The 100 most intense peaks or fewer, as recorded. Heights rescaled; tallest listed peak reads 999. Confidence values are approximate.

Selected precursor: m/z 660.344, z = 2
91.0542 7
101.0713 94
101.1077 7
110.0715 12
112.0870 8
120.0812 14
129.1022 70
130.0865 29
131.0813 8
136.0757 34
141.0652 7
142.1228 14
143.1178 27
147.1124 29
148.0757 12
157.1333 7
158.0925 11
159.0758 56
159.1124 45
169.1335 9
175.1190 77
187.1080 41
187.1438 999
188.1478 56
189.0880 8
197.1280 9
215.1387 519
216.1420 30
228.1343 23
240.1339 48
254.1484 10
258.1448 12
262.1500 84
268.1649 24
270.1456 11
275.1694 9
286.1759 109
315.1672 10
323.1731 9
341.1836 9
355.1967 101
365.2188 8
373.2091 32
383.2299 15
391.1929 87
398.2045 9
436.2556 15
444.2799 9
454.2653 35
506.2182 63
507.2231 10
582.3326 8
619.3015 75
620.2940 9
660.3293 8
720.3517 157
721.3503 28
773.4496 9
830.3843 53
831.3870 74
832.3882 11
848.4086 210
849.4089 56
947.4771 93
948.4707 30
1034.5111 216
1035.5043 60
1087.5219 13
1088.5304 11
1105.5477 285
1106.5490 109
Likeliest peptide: TLASVQTLDESR
Chance of being right: 99%
PTMs: none
Molecular formula: C54H94N16O22
Backbone bonds with an ion: 10 of 11
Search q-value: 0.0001
Protein: Probable acrylyl-CoA reductase AcuI (acuI, P26646)
Location: 13-24
Neutral mass: 1318.673 Da
Residues the ladder does not order: T1-L2
Peak annotations:
| m/z | ion |
|---|---|
| 187.1438 | a2 |
| 215.1387 | b2 |
| 1105.5477 | y10 |
| 1034.5111 | y9 |
| 848.4086 | y7 |
| 720.3517 | y6 |
| 286.1759 | b3 |
| 1106.5490 | y10 M+1 |
| 355.1967 | b4-H2O |
| 101.0713 | imm(Q) |
| 947.4771 | y8 |
| 391.1929 | y3 |
| 262.1500 | y2 |
| 175.1190 | y1 |
| 619.3015 | y5 |
| 831.3870 | y7-NH3 |
| 506.2182 | y4 |
| 188.1478 | a2 M+1 |
| 159.0758 | internal-AS |
| 849.4089 | y7 M+1 |
| 240.1339 | internal-ASV-H2O |
| 159.1124 | internal-SV-CO |
| 187.1080 | internal-SV |
| 454.2653 | b5-H2O |
| 373.2091 | b4 |
| 216.1420 | b2 M+1 |
| 721.3503 | y6 M+1 |
| 268.1649 | b3-H2O |
| 228.1343 | internal-VQ |
| 258.1448 | internal-ASV |
| 158.0925 | y1-NH3 |
| 832.3882 | y7-NH3 M+1 |
| 315.1672 | internal-SVQ |
| 507.2231 | y4 M+1 |
| 197.1280 | b2-H2O |
| 131.0813 | internal-AS-CO |
| 112.0870 | imm(R-NH3) |
| 141.0652 | internal-AS-H2O |

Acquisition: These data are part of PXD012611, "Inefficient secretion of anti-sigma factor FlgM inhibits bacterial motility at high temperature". The material is from Escherichia coli. Sample conditions: run type: fraction series; material: cells; pool: peptides of all growth temperatures (37°C and 42°C); extract: high pH reversed-phase peptide fraction. For digestion, trypsin was used. These spectra were measured on Q Exactive.